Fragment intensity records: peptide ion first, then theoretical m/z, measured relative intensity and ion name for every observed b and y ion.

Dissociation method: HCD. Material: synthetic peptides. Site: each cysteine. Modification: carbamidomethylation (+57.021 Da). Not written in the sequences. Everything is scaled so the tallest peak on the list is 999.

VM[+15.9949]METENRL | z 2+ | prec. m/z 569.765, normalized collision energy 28
247.111	340	b2
378.152	50	b3
402.246	70	y3
446.713	10	y7^2
504.218	20	b8^2
507.194	30	b4
520.231	140	y8^2
531.289	60	y4
632.336	250	y5
761.379	270	y6
892.419	999	y7
1039.455	70	y8

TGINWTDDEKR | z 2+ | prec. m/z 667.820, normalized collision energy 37
159.076	210	b2
175.119	519	y1
272.160	160	b3
303.214	410	y2
386.203	100	b4
432.257	390	y3
475.222	30	y7^2
532.244	60	y8^2
547.283	430	y4
572.283	30	b5
662.310	350	y5
763.358	999	y6
949.437	639	y7
1063.480	629	y8
1176.564	40	y9
1233.586	10	y10

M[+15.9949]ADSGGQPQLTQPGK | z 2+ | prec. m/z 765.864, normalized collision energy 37
147.113	100	y1
204.134	210	y2
219.080	340	b2
301.187	999	y3
334.107	170	b3
421.139	70	b4
429.246	60	y4
434.748	20	y8^2
478.160	30	b5
530.293	140	y5
535.182	40	b6
643.377	90	y6
663.240	70	b7
771.436	20	y7
868.489	370	y8
1053.569	30	y10
1110.590	30	y11
1197.622	30	y12
1312.649	20	y13

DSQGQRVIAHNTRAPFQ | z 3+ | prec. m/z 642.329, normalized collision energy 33
147.076	999	y1
203.066	101	b2
294.145	43	y2
336.657	58	b6^2
386.191	43	b7^2
391.198	43	y3
442.733	14	b8^2
462.235	43	y4
485.746	188	y8^2
521.265	58	y9^2
546.781	58	b10^2
603.802	58	b11^2
618.336	43	y5
627.341	87	y11^2
654.326	29	b12^2
705.392	58	y12^2
719.383	232	y6
732.377	58	b13^2
767.895	43	b14^2
769.421	58	y13^2
771.374	87	b7
797.932	203	y14^2
816.422	72	b15^2
833.426	275	y7
861.961	58	y15^2
884.458	58	b8
889.956	116	b16^2
905.477	43	y16^2
955.496	174	b9
970.485	87	y8
1041.522	72	y9

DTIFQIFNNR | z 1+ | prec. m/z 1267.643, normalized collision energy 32
175.119	270	y1
289.162	110	y2
330.166	260	b3
477.234	340	b4
550.273	120	y4
605.293	340	b5
718.377	220	b6
1051.568	70	y8
1152.616	999	y9

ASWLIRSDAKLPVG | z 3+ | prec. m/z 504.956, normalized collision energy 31
159.076	220	b2
175.108	30	y2
272.160	959	y3
345.156	60	b3
385.245	110	y4
458.240	20	b4
471.772	110	y9^2
513.340	10	y5
528.314	599	y10^2
584.377	50	y6
584.856	999	y11^2
621.354	20	b11^2
677.896	559	y12^2
721.412	230	y13^2
727.425	20	b6
786.436	20	y8
929.484	20	b8
1055.621	40	y10

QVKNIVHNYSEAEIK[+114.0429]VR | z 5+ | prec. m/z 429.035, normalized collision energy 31
175.119	430	y1
228.134	60	b2
258.666	20	y3^2
274.187	929	y2
315.208	190	y4^2
356.229	60	b3
410.245	90	b7^2
467.267	160	b8^2
470.272	40	b4
516.325	999	y3
548.799	100	b9^2
592.315	100	b10^2
629.409	470	y4
656.350	30	b16^3
656.836	130	b11^2
682.425	20	b6
692.354	50	b12^2
756.876	40	b13^2
758.452	150	y5
829.489	60	y6

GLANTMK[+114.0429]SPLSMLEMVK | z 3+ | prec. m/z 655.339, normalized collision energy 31
147.113	190	y1
171.113	569	b2
242.150	330	b3
246.181	90	y2
377.222	160	y3
457.241	110	b5
506.264	150	y4
524.282	310	y9^2
567.799	40	y10^2
619.348	380	y5
688.867	160	y11^2
750.389	270	y6
754.388	160	y12^2
804.912	120	y13^2
830.419	60	b7
837.421	999	y7
861.933	110	y14^2
897.452	80	y15^2
917.451	150	b8
950.505	190	y8
1047.558	509	y9
1134.590	440	y10
1376.728	40	y11

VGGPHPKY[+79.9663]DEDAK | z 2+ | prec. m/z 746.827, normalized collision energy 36
147.113	460	y1
218.150	999	y2
333.177	140	y3
448.230	619	b5
462.219	140	y4
516.221	60	b9^2
577.246	50	y5
580.742	50	b10^2
638.256	290	b11^2
668.782	80	y11^2
673.774	70	b12^2
697.293	240	y12^2
948.371	50	y7
1031.435	200	b9
1045.424	629	y8
1160.477	60	b10
1275.504	450	b11
1346.541	120	b12

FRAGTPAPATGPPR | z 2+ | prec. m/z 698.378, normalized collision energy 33
175.119	210	y1
304.177	300	b2
348.195	30	y7^2
369.224	100	y3
375.214	40	b3
399.716	30	b8^2
426.246	120	y4
432.235	50	b4
527.294	50	y5
533.283	130	b5
624.844	130	y13^2
695.383	280	y7
701.373	280	b7
863.473	999	y9
970.510	150	b10
1021.543	230	y11
1027.532	500	b11
1092.580	579	y12
1221.637	40	b13

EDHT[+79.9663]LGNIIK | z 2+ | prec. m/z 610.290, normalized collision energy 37
147.113	999	y1
260.197	519	y2
373.281	60	y3
382.136	180	b3
487.324	50	y4
488.255	90	y8^2
544.345	200	y5
657.429	220	y6
676.234	80	b5
733.255	80	b6
847.298	320	b7
960.382	90	b8
975.502	60	y8